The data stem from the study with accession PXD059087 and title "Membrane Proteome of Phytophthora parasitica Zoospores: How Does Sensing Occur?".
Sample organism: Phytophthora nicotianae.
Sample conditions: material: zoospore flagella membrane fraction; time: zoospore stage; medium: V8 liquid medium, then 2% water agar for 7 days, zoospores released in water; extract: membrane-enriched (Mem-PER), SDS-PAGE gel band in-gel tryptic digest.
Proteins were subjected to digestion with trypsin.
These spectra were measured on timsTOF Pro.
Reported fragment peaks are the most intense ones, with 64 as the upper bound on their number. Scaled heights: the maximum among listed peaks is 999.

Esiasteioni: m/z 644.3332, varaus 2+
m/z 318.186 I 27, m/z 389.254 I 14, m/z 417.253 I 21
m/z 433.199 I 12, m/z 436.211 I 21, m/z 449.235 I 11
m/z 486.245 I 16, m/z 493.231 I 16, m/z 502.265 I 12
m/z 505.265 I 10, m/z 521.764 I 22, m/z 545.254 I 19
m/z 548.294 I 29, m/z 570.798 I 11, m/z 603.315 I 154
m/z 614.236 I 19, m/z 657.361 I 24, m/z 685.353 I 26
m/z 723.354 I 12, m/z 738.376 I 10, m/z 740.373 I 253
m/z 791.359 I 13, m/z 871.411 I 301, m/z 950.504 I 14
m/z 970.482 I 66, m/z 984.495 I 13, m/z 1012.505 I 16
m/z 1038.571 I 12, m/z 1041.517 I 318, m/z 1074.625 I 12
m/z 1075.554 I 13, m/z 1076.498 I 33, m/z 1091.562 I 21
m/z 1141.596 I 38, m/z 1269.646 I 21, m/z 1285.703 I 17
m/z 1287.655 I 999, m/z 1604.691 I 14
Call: FVAVMHGLEER
Confidence: 99%
Modifications: none
Calculated mass: 1286.6441 Da
Precursor mass error: +6.0 ppm
Explained intensity: 86%
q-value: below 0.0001
Observed mass: 1286.652 Da
Order not fixed by the main ion series: G7-E9, E10-R11
Annotated peaks: 318.186 -> b3; 389.254 -> a4; 417.253 -> b4; 436.211 -> y7 2+; 548.294 -> b5; 570.798 -> y10 2+; 603.315 -> y5; 657.361 -> a6; 685.353 -> b6; 723.354 -> y6-NH3; 740.373 -> y6; 871.411 -> y7; 970.482 -> y8; 984.495 -> b9; 1041.517 -> y9; 1287.655 -> prec